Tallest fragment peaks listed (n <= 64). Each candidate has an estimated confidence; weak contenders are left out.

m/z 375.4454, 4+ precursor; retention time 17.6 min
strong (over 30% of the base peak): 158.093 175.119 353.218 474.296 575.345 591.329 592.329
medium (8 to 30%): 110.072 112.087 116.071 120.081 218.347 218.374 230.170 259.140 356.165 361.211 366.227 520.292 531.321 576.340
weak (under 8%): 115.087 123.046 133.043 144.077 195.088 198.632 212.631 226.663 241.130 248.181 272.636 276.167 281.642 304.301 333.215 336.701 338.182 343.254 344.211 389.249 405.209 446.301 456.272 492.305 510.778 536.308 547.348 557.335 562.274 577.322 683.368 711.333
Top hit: [TMT6plex]-GHDGDLISHYR
Conf.: tentative, 55%
What each peak is: 175.119 y(1); 338.182 y(2); 562.274 y(4); 281.642 y(4)++; 212.631 b(2)++; 711.333 b(5); 356.165 b(5)++; 158.093 y(1)-NH3; 272.636 y(4)-H2O++; 110.072 immonium H; 112.087 immonium R-NH3; 230.170 whole tag

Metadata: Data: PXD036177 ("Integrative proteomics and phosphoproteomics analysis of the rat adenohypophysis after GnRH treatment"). The sample analysed here came from Rattus norvegicus. Proteins were cut into peptides with trypsin. Acquired on Q Exactive HF with HCD.